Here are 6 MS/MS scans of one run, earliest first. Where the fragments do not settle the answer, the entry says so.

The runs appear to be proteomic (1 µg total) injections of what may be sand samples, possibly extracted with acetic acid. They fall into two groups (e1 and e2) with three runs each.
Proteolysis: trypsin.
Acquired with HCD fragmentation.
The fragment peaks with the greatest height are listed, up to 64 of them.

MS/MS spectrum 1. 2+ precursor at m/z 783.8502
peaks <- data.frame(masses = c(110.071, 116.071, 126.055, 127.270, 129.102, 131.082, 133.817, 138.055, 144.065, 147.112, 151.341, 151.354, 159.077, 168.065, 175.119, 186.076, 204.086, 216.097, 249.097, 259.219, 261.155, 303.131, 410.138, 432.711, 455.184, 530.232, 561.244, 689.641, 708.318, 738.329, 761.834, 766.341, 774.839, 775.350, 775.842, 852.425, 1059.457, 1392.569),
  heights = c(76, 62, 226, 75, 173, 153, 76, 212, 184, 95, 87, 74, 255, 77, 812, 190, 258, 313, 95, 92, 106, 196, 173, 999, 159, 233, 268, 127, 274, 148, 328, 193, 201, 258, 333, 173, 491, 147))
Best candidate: SAGSSTPDRFPC[Carbamidomethyl]ER, medium, 75%
Neutral mass: 1565.686 Da
Peak assignments: 175.12 (y1) | 561.24 (y4) | 708.32 (y5) | 159.08 (b2) | 216.10 (b3) | 303.13 (b4) | 1392.57 (b13) | 1059.46 (y8-NH3) | 530.23 (y8-NH3 2+) | 131.08 (a2) | 774.84 (precursor-H2O 2+) | 775.35 (precursor-NH3 2+)

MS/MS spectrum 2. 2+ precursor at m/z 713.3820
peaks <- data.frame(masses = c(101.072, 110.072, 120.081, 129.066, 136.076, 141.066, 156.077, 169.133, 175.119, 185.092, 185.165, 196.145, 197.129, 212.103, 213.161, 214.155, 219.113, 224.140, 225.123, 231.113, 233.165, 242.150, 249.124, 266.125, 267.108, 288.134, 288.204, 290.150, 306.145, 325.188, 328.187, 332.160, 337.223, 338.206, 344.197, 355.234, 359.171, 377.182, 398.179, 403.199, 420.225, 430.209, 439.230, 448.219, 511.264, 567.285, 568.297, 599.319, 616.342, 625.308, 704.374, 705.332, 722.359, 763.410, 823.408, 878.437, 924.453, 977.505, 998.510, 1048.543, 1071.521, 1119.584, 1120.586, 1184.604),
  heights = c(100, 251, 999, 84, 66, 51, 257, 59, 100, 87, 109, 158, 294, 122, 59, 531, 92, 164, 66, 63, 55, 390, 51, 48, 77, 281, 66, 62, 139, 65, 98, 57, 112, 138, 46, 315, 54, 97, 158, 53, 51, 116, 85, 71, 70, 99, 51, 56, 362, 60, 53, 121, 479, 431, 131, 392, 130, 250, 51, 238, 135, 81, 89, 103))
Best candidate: unassigned
Neutral mass: 1424.749 Da
A peptide near this m/z would explain some peaks: GTFAAVDFPSGSLR (2+), giving 175.12 (y1) | 288.20 (y2) | 306.15 (b3) | 377.18 (b4) | 448.22 (b5) | 616.34 (y6) | 763.41 (y7) | 878.44 (y8) | 977.51 (y9) | 1048.54 (y10) | 1119.58 (y11)

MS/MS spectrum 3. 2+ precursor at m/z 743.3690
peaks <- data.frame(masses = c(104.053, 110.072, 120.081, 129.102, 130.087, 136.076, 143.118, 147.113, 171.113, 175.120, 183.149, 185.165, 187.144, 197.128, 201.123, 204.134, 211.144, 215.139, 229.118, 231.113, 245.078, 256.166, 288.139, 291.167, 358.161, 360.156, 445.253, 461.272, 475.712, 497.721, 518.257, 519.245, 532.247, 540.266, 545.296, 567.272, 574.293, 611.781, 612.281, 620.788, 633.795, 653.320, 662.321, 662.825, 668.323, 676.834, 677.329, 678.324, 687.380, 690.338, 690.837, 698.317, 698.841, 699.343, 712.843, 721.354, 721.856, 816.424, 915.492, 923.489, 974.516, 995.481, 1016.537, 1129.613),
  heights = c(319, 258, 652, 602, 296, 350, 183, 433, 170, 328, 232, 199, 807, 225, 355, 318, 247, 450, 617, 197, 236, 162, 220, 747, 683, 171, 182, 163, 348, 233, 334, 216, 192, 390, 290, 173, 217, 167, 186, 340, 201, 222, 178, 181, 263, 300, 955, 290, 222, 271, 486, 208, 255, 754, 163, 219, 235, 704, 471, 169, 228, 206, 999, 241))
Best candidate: no reliable match
Neutral mass: 1484.723 Da

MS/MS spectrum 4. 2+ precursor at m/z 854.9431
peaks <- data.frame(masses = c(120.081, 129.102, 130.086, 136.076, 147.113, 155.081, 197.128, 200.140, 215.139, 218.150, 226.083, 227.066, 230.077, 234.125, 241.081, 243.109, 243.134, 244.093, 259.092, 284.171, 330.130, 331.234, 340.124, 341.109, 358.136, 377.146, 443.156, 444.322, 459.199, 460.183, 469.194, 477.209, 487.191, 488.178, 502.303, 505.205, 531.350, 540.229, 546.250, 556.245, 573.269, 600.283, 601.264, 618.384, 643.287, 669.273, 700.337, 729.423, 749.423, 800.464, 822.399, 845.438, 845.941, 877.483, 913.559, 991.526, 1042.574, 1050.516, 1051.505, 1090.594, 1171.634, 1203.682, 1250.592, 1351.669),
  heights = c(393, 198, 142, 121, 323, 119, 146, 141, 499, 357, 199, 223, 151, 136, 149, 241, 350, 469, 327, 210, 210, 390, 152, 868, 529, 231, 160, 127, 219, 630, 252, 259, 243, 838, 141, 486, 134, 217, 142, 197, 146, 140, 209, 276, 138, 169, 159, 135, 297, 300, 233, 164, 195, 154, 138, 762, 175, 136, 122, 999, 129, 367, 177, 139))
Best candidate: no peptide assigned
Neutral mass: 1707.872 Da

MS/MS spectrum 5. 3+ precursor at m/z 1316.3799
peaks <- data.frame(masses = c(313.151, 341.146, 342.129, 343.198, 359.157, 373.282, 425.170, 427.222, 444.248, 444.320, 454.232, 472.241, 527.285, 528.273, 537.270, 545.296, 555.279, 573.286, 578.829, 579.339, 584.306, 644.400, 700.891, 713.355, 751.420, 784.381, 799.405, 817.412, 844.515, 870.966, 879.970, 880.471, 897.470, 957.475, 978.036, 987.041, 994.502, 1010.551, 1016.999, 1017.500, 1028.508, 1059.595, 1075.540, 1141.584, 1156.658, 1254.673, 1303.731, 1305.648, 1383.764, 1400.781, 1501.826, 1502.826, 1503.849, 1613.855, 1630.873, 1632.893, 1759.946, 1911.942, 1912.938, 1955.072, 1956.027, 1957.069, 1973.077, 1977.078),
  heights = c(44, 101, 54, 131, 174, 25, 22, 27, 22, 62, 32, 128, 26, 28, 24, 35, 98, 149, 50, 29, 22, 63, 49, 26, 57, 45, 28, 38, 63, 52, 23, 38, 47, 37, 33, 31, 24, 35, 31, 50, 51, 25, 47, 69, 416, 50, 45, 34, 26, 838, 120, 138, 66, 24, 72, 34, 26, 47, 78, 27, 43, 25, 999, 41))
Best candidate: not identified
Neutral mass: 3946.118 Da

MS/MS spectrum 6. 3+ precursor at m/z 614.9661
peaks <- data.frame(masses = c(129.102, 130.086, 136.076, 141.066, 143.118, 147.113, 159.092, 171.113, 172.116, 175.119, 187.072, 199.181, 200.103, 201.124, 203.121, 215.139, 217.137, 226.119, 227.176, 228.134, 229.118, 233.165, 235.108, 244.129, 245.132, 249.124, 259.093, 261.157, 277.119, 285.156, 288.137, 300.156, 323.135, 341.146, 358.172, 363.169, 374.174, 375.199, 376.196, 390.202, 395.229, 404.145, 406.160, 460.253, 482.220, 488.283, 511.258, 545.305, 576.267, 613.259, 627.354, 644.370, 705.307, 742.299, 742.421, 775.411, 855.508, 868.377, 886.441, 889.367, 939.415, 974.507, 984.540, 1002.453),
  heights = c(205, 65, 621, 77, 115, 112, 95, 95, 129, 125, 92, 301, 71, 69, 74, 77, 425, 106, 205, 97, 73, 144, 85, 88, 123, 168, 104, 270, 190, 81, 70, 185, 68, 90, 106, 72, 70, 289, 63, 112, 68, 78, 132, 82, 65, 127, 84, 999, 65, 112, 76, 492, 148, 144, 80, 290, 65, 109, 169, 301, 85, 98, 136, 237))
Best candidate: unidentified
Neutral mass: 1841.876 Da